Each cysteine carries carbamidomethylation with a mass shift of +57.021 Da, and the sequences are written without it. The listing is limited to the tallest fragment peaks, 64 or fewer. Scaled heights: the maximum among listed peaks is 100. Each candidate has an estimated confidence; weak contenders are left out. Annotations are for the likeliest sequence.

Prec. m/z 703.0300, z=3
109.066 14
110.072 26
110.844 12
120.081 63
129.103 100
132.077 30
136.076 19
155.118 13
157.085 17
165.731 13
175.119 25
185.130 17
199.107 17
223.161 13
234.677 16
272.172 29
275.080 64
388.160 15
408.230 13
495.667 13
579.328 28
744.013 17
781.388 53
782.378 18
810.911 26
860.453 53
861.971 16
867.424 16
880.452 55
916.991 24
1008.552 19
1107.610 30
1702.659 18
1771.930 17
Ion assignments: 175.119 y1+; 579.328 y5+; 781.388 y7+; 880.452 y8+; 1008.552 y9+; 1107.610 y10+; 810.911 y15++; 860.453 y16++; 916.991 y17++; 275.080 b2+; 388.160 b3+; 120.081 imm(F)
Peptide call: NCLVNDQGVVKVSDFGLSR 90%
PTMs: only the fixed ones
Monoisotopic mass: 2106.0528 Da
Mass error: +7.3 ppm
Cleavages seen: 9 of 18
Source protein: Tyrosine-protein kinase BTK (BTK, Q06187)
Observed mass: 2106.068 Da
Order not fixed by the main ion series: N1-C2, N5-V9, S13-D14, F15-S18

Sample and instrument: The sample was obtained from Homo sapiens. Sample conditions: material: peripheral blood mononuclear cells; treatment: inflammatory stimulation plus dexamethasone; extract: cytoplasmic proteins. Digestion protease: trypsin. Fragmentation was carried out by HCD.